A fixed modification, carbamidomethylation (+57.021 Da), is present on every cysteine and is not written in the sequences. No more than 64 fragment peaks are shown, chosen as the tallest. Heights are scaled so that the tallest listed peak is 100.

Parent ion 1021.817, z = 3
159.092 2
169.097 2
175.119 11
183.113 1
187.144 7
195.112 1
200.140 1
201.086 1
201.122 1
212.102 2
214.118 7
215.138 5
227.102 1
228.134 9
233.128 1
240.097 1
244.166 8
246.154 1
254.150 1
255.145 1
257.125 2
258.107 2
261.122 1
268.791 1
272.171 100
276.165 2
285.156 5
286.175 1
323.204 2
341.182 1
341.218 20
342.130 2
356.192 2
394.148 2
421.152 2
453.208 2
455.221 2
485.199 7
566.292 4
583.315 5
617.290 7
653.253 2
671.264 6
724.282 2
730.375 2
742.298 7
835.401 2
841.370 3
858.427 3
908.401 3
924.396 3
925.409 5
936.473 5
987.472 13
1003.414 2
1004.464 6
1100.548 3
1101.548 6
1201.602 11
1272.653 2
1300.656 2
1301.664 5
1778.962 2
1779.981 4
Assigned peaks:
159.09	immonium W
175.12	y1
183.11	internal VT-H2O
187.14	internal IT-CO
200.14	a2
201.09	internal EA
201.12	internal VT
212.10	internal PN
215.14	internal IT
228.13	b2
240.10	internal EQ-H2O
255.15	y2-NH3
258.11	internal EQ
272.17	y2
323.20	b3-H2O
341.22	b3
485.20	internal PNGTD
617.29	y5
730.38	y6
835.40	b7
858.43	y7
987.47	y8
1100.55	y9
1101.55	y9 isotope
1201.60	y10
Candidates, best first:
  LNITDMFWPNGTDGEAVTIEQIETDPR via the M+1 peak - good, 90%
Modifications: none
Calculated monoisotopic mass: 3061.4339 Da
Neutral mass: 3062.429 Da (M+1 peak)

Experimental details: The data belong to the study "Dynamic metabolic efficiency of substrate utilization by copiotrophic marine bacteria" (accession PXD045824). The study's record names Alteromonas macleodii and Ruegeria pomeroyi DSS-3. Conditions of this sample: strain: DSS-3; material: cells; medium: acetate. Enzyme: trypsin. Note that the instrument was Orbitrap Fusion.